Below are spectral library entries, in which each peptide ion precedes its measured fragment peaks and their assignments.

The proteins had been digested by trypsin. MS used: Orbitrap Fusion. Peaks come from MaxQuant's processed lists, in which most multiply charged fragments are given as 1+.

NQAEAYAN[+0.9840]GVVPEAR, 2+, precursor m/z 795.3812
mz[129.102]=11.9
mz[132.076]=30.6
mz[136.075]=10.0 [imm(Y)]
mz[145.005]=7.5
mz[148.976]=7.2
mz[178.053]=18.1
mz[201.085]=10.2 [AE internal]
mz[210.025]=11.1
mz[226.082]=29.0 [b2-NH3+]
mz[243.108]=100.0 [b2+]
mz[246.155]=23.4 [y2+]
mz[272.176]=8.9
mz[273.617]=8.5
mz[297.119]=17.6 [b3-NH3+]
mz[300.173]=20.2
mz[314.145]=37.7 [b3+]
mz[380.146]=8.6
mz[436.181]=8.9
mz[443.186]=16.5 [b4+]
mz[472.250]=44.6 [y4+]
mz[480.170]=14.1
mz[496.236]=13.5
mz[499.293]=8.2
mz[531.473]=8.4
mz[571.320]=9.6 [y5+]
mz[727.412]=71.4 [y7+]
mz[842.426]=47.3 [y8+]
mz[843.442]=15.0
mz[913.465]=46.8 [y9+]
mz[1076.527]=24.5 [y10+]
mz[1147.576]=21.8 [y11+]
mz[1276.593]=21.9 [y12+]
mz[1310.381]=9.3
mz[1347.634]=19.5 [y13+]
Certainty: near certain

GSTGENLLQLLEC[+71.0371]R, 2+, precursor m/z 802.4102
mz[109.029]=35.4
mz[126.200]=22.0
mz[136.076]=48.1
mz[155.070]=35.0
mz[166.157]=25.4
mz[175.120]=45.1 [y1+]
mz[212.135]=23.7
mz[220.769]=100.0
mz[285.403]=22.8
mz[349.165]=52.5 [y2+]
mz[353.221]=36.1
mz[450.243]=22.7
mz[478.208]=42.6 [y3+]
mz[519.291]=44.4
mz[520.292]=67.8
mz[560.417]=23.2
mz[591.285]=34.1 [y4+]
mz[619.361]=28.5
mz[626.962]=26.1
mz[704.375]=44.7 [y5+]
mz[832.430]=60.6 [y6+]
mz[945.503]=85.4 [y7+]
mz[946.491]=28.9
mz[1131.749]=26.1
mz[1172.636]=28.9 [y9+]
mz[1176.542]=25.8
Certainty: very likely

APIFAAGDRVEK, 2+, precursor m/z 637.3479
mz[101.071]=12.1 [AG-CO internal]
mz[102.056]=6.9 [imm(E)]
mz[102.755]=5.1
mz[108.187]=4.6
mz[110.071]=11.4
mz[112.076]=7.3
mz[120.081]=14.6 [imm(F)]
mz[129.066]=4.8 [AG internal]
mz[129.103]=46.3 [y1-H2O+]
mz[130.086]=20.9 [y1-NH3+]
mz[136.076]=35.3
mz[141.102]=53.7 [a2+]
mz[143.118]=8.4
mz[147.112]=27.1 [y1+]
mz[157.134]=5.9
mz[159.091]=8.5
mz[160.043]=10.2
mz[160.359]=4.2
mz[169.097]=94.0 [b2+]
mz[175.120]=10.9
mz[178.053]=19.8
mz[183.149]=35.4 [PI-CO internal]
mz[185.094]=7.0
mz[185.129]=4.4
mz[210.025]=11.9
mz[211.145]=28.5 [PI internal]
mz[216.098]=6.0
mz[221.365]=6.1
mz[221.386]=4.8
mz[233.168]=7.4
mz[258.144]=7.9 [y2-H2O+]
mz[264.170]=5.2 [b3-H2O+]
mz[282.182]=32.1 [b3+]
mz[284.124]=4.5
mz[315.204]=7.1
mz[358.215]=9.8
mz[401.255]=10.7 [a4+]
mz[429.249]=19.3 [b4+]
mz[492.212]=10.4
mz[496.756]=4.8 [y9++]
mz[500.285]=8.1 [b5+]
mz[531.327]=11.7 [y4+]
mz[601.834]=16.7 [y11++]
mz[620.305]=5.5
mz[646.317]=6.3
mz[685.292]=4.2
mz[703.371]=23.9 [y6+]
mz[717.352]=9.3
mz[774.410]=57.9 [y7+]
mz[795.372]=6.8
mz[845.444]=69.6 [y8+]
mz[864.417]=8.8
mz[958.465]=6.1
mz[992.515]=100.0 [y9+]
mz[1105.597]=30.9 [y10+]
mz[1127.577]=5.5 [b11+]
mz[1273.679]=67.2
Certainty: near certain

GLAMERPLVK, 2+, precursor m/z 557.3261
mz[104.054]=2.4 [imm(M)]
mz[110.072]=9.2
mz[115.022]=23.9
mz[120.081]=15.7
mz[129.067]=3.1
mz[129.103]=33.7 [y1-H2O+]
mz[130.086]=28.1 [y1-NH3+]
mz[131.082]=2.4
mz[136.076]=15.7
mz[143.118]=100.0 [a2+]
mz[144.048]=4.9
mz[145.061]=2.3
mz[147.113]=42.5 [y1+]
mz[157.135]=2.7
mz[159.078]=2.4
mz[160.043]=27.4
mz[160.056]=2.4
mz[171.113]=50.9 [b2+]
mz[173.129]=6.4
mz[175.090]=2.7
mz[175.119]=6.3
mz[176.020]=7.2
mz[178.054]=5.6
mz[183.150]=5.6
mz[189.548]=2.3
mz[191.118]=3.9
mz[197.128]=6.4
mz[204.135]=2.3
mz[204.956]=2.9
mz[210.026]=5.6
mz[220.064]=65.9
mz[221.436]=3.0
mz[242.150]=23.5 [b3+]
mz[246.182]=10.5 [y2+]
mz[247.950]=8.8
mz[262.949]=6.2
mz[278.927]=3.2
mz[289.961]=11.5
mz[307.972]=7.9
mz[312.325]=2.4
mz[349.982]=85.0
mz[364.960]=2.5
mz[381.955]=3.9
mz[423.963]=5.0
mz[424.973]=9.1
mz[469.169]=3.6
mz[472.274]=10.1 [y8++]
mz[488.228]=2.8 [AMER internal]
mz[514.206]=3.6
mz[527.063]=7.9
mz[612.421]=5.7 [y5+]
mz[658.338]=5.5 [b6+]
mz[698.361]=2.8
mz[741.465]=19.8 [y6+]
mz[744.409]=4.7
mz[769.442]=3.9
mz[797.430]=7.1
mz[840.466]=5.6
mz[868.464]=14.9 [b8+]
mz[872.500]=33.6 [y7+]
mz[939.539]=9.3
mz[943.541]=56.2 [y8+]
mz[967.539]=14.3 [b9+]
mz[1114.644]=7.4
Certainty: near certain